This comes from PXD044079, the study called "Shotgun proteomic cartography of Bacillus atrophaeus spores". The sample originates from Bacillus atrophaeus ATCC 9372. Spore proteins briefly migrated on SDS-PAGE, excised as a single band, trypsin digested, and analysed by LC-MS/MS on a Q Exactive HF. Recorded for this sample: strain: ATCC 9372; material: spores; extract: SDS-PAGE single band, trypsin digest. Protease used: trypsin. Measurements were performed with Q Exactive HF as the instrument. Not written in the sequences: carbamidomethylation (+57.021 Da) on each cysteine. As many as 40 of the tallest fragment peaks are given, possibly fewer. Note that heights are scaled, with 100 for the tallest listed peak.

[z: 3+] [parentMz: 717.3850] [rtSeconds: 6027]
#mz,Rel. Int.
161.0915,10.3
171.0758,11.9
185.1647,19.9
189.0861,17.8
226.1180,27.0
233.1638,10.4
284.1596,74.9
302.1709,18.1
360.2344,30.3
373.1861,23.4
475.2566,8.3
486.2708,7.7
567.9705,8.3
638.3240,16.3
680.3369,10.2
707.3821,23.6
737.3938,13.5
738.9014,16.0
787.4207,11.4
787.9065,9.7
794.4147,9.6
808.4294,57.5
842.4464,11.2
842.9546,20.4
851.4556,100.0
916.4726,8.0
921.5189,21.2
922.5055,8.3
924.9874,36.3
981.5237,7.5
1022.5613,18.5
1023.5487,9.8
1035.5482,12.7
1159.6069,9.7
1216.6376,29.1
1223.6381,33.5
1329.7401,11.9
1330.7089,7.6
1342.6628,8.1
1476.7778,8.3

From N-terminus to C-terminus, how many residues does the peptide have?
Residue count: 19.

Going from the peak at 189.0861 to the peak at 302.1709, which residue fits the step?
gap=113.0848; residue=leucine or isoleucine (L/I); residue mass=113.0841

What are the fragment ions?
360.2344 y3 +GRK | 475.2566 y4 +D | 638.3240 y5 +Y | 737.3938 y6 +V | 808.4294 y7 +A | 921.5189 y8 +I | 1022.5613 y9 +T | 1159.6069 y10 +H | 1216.6376 y11 +G | 1329.7401 y12 +I | 1476.7778 y13 +F | 738.9014 y13^2 | 851.4556 y15^2 +PQ | 924.9874 y16^2 +F | 981.5237 y17^2 +I | 189.0861 b2 +ST | 302.1709 b3 +I | 707.3821 b13^2 | 794.4147 y14-NH3^2 | 842.4464 y15-H2O^2 | 916.4726 y16-NH3^2 | 1023.5487 y18-NH3^2 | 171.0758 b2-H2O | 284.1596 b3-H2O | 161.0915 a2 | 226.1180 int(PQ) | 373.1861 int(FPQ) | 486.2708 int(IFPQ) | 842.9546 y15-H2O^2 isotope

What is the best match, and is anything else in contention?
STIFPQFIGHTIAVYDGRK
Probability: 0.99
Runners-up: none